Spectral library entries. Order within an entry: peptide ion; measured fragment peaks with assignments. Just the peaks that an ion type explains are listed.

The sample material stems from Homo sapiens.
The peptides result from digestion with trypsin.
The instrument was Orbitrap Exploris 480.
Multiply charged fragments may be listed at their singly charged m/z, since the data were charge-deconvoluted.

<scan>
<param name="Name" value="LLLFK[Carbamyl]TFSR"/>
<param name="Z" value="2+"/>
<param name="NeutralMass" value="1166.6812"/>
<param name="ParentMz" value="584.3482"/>
<peak_list>
<peak mz="175.1200" intensity="5" ion="y1+"/>
<peak mz="199.1815" intensity="77" ion="a2+"/>
<peak mz="227.1765" intensity="76" ion="b2+"/>
<peak mz="233.1661" intensity="12" ion="internal LF-CO"/>
<peak mz="249.1266" intensity="1" ion="internal TF"/>
<peak mz="261.1608" intensity="6" ion="internal LF"/>
<peak mz="262.1520" intensity="4" ion="y2+"/>
<peak mz="340.2610" intensity="15" ion="b3+"/>
<peak mz="341.1897" intensity="2" ion="y5++"/>
<peak mz="374.2465" intensity="2" ion="internal LLF"/>
<peak mz="406.2112" intensity="2" ion="y6-NH3++"/>
<peak mz="409.2224" intensity="8" ion="y3+"/>
<peak mz="414.7235" intensity="6" ion="y6++"/>
<peak mz="432.2624" intensity="3" ion="internal LFK[Carbamyl]"/>
<peak mz="459.3338" intensity="2" ion="a4+"/>
<peak mz="462.7535" intensity="2" ion="y7-NH3++"/>
<peak mz="487.3300" intensity="2" ion="b4+"/>
<peak mz="510.2699" intensity="35" ion="y4+"/>
<peak mz="527.8077" intensity="2" ion="y8++"/>
<peak mz="664.3442" intensity="13" ion="y5-NH3+"/>
<peak mz="681.3714" intensity="32" ion="y5+"/>
<peak mz="811.4124" intensity="22" ion="y6-NH3+"/>
<peak mz="828.4393" intensity="68" ion="y6+"/>
<peak mz="923.5076" intensity="1" ion="y7-H2O+"/>
<peak mz="924.4993" intensity="27" ion="y7-NH3+"/>
<peak mz="941.5248" intensity="100" ion="y7+"/>
<peak mz="1054.6110" intensity="9" ion="y8+"/>
</peak_list>
</scan>
Reliability: very likely

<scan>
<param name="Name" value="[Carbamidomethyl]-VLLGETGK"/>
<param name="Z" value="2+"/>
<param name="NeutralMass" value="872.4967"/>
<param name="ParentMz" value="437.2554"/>
<peak_list>
<peak mz="102.0554" intensity="3" ion="Imm-E"/>
<peak mz="129.1029" intensity="100" ion="a1+"/>
<peak mz="130.0874" intensity="6" ion="y1-NH3+"/>
<peak mz="147.1136" intensity="13" ion="y1+"/>
<peak mz="186.1245" intensity="3" ion="y2-H2O+"/>
<peak mz="204.1351" intensity="6" ion="y2+"/>
<peak mz="242.1872" intensity="58" ion="a2+"/>
<peak mz="270.1823" intensity="16" ion="b2+"/>
<peak mz="305.1834" intensity="13" ion="y3+"/>
<peak mz="434.2285" intensity="3" ion="y4+"/>
<peak mz="491.2480" intensity="29" ion="y5+"/>
<peak mz="586.3201" intensity="6" ion="y6-H2O+"/>
<peak mz="604.3326" intensity="73" ion="y6+"/>
<peak mz="717.4178" intensity="43" ion="y7+"/>
</peak_list>
</scan>
Reliability: very likely

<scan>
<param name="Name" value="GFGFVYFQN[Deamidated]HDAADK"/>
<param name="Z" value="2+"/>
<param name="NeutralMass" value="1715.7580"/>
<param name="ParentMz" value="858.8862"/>
<peak_list>
<peak mz="177.1030" intensity="20" ion="a2+"/>
<peak mz="205.0983" intensity="15" ion="b2+"/>
<peak mz="262.1166" intensity="23" ion="b3+"/>
<peak mz="304.1687" intensity="10" ion="internal GFV"/>
<peak mz="333.1808" intensity="6" ion="y3+"/>
<peak mz="381.1948" intensity="31" ion="a4+"/>
<peak mz="404.2156" intensity="9" ion="y4+"/>
<peak mz="409.1882" intensity="22" ion="b4+"/>
<peak mz="480.2627" intensity="21" ion="a5+"/>
<peak mz="508.2575" intensity="15" ion="b5+"/>
<peak mz="519.2415" intensity="12" ion="y5+"/>
<peak mz="656.3036" intensity="31" ion="y6+"/>
<peak mz="671.3195" intensity="7" ion="b6+"/>
<peak mz="753.3110" intensity="7" ion="y7-H2O+"/>
<peak mz="771.3306" intensity="37" ion="y7+"/>
<peak mz="881.3755" intensity="6" ion="y8-H2O+"/>
<peak mz="882.3617" intensity="20" ion="y8-NH3+"/>
<peak mz="899.3879" intensity="13" ion="y8+"/>
<peak mz="1028.4441" intensity="9" ion="y9-H2O+"/>
<peak mz="1046.4600" intensity="55" ion="y9+"/>
<peak mz="1191.5121" intensity="22" ion="y10-H2O+"/>
<peak mz="1209.5240" intensity="100" ion="y10+"/>
<peak mz="1308.5978" intensity="50" ion="y11+"/>
<peak mz="1512.6942" intensity="15" ion="y13+"/>
</peak_list>
</scan>
Reliability: near certain